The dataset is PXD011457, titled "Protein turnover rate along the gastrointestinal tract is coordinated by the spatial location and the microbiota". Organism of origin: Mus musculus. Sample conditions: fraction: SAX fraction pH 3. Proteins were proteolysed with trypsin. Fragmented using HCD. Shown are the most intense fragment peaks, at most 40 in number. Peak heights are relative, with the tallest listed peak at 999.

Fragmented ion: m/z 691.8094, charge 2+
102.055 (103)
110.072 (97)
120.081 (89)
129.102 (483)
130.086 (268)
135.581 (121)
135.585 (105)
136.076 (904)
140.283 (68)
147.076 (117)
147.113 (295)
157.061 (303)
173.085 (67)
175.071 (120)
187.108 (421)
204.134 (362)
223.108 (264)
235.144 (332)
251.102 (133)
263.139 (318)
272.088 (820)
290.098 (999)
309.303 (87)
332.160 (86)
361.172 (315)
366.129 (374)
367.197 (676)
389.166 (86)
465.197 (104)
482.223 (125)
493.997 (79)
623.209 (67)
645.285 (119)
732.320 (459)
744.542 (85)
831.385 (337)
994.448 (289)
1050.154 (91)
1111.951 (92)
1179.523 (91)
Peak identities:
147.113	y1+
204.134	y2+
367.197	y3+
482.223	y4+
645.285	y5+
732.320	y6+
831.385	y7+
994.448	y8+
175.071	b2+
290.098	b3+
389.166	b4+
129.102	y1-H2O+
130.086	y1-NH3+
187.108	y2-NH3+
465.197	y4-NH3+
157.061	b2-H2O+
272.088	b3-H2O+
147.076	a2+
361.172	a4+
223.108	internal SY-CO
235.144	internal VY-CO
251.102	internal SY
263.139	internal VY
366.129	internal SYD
136.076	Imm-Y
Putative peptide: SSDVYVSYDYGK
Confidence: 99%
Runners-up: nothing close
Modifications: none
Chemical formula: C62H87N13O23
Mass error: +0.3 ppm
Matched intensity: 87%
Cleavages seen: 10 of 11
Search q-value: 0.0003
Neutral mass: 1381.604 Da
Order taken from the database: none